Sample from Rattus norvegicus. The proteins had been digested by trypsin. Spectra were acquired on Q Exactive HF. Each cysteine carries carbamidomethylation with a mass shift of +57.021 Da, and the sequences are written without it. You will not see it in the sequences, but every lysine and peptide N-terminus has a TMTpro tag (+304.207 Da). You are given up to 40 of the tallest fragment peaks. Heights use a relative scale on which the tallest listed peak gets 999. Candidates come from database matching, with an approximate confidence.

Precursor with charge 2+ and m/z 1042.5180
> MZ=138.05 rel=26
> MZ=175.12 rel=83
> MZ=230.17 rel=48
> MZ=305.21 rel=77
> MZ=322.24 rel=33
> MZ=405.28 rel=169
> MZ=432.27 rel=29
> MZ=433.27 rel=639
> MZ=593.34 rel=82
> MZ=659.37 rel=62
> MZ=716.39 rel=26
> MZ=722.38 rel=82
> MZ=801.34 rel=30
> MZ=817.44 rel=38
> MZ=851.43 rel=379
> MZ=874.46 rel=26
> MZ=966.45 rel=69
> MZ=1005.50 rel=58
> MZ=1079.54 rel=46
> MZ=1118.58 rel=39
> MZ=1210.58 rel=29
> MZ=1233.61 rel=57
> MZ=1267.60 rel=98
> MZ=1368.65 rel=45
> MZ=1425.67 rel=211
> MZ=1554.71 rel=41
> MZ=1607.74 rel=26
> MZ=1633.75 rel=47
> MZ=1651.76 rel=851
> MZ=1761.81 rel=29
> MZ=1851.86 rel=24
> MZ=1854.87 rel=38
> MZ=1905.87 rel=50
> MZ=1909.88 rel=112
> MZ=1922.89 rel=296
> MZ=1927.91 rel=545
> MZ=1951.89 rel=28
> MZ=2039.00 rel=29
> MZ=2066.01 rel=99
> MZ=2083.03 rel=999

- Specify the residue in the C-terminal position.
  Arginine, symbol R.

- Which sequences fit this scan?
  - QPEGTGMIDEEFTVAR | 0.99

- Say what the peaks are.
  175.12	y1
593.34	y5
722.38	y6
851.43	y7
966.45	y8
1079.54	y9
1210.58	y10
1267.60	y11
1368.65	y12
1425.67	y13
1554.71	y14
1651.76	y15
433.27	b1
659.37	b3
716.39	b4
817.44	b5
874.46	b6
1005.50	b7
1118.58	b8
1233.61	b9
1633.75	y15-H2O
405.28	a1
305.21	tag ion

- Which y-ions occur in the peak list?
  y1, y5, y6, y7, y8, y9, y10, y11, y12, y13, y14 and y15.

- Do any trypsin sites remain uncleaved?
  No.

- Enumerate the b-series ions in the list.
  b1, b3, b4, b5, b6, b7, b8 and b9.